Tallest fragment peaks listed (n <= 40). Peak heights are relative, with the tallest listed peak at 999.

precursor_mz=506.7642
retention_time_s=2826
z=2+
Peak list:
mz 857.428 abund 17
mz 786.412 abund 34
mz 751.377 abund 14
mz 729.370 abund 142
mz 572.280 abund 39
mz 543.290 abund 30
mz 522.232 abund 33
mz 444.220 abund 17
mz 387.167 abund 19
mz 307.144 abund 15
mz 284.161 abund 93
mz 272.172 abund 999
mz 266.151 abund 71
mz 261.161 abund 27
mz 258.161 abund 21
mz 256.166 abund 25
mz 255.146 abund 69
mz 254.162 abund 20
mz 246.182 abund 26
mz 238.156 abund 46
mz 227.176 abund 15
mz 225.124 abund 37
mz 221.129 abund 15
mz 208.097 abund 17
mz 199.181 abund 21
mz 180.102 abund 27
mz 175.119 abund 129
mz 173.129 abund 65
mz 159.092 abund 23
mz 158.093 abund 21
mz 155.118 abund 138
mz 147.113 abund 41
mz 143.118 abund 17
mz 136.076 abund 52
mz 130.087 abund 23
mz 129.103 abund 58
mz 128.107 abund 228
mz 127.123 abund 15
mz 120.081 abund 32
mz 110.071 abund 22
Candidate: [Acetyl]-IQWVGDPR
Conf.: confident
PTMs: acetylation on the N-terminus
Error: +0.1 ppm
Explained intensity: 68%
Source protein: Myelin protein P0 (MPZ, P25189)
Taxon: Homo sapiens
Assignments: 175.12 = y1; 272.17 = y2; 444.22 = y4; 543.29 = y5; 729.37 = y6; 857.43 = y7; 284.16 = b2; 158.09 = y1-17; 254.16 = y2-18; 255.15 = y2-17; 266.15 = b2-18; 128.11 = a1; 256.17 = a2; 159.09 = imm. W

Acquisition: In terms of species, the sample is from Homo sapiens. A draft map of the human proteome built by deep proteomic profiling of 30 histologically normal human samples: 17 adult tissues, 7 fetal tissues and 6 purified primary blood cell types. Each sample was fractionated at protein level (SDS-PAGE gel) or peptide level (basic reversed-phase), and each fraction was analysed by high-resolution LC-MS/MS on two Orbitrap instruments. Recorded for this sample: clinical group: histologically normal; time: adult; material: spinal cord; extract: SDS-PAGE gel protein fractionation; method: gel fractionation, LTQ Orbitrap Elite; fraction: 17. The enzyme used for digestion was trypsin. Fragment ions were generated by HCD.